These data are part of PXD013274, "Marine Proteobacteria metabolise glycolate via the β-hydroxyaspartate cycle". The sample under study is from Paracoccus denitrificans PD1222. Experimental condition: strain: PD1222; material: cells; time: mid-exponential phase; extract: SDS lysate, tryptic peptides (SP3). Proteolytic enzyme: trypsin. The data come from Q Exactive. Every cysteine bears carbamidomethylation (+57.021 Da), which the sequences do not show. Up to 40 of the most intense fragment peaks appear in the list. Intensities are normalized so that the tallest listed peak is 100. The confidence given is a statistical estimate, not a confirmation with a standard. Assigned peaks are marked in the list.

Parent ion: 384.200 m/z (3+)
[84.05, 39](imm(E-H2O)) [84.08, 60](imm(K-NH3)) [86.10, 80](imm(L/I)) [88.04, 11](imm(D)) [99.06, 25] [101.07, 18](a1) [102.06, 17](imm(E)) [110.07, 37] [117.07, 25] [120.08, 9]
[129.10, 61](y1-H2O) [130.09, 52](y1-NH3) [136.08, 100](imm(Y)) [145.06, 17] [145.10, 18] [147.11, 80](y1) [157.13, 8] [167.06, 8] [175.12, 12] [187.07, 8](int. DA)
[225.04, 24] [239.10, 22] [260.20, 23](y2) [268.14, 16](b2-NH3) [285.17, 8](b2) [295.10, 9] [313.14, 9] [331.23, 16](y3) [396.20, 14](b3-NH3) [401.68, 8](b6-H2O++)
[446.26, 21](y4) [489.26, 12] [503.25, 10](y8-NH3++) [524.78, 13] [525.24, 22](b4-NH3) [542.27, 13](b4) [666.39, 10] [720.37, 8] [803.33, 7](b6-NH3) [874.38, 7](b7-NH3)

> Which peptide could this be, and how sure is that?
QRQEYDALK (99%)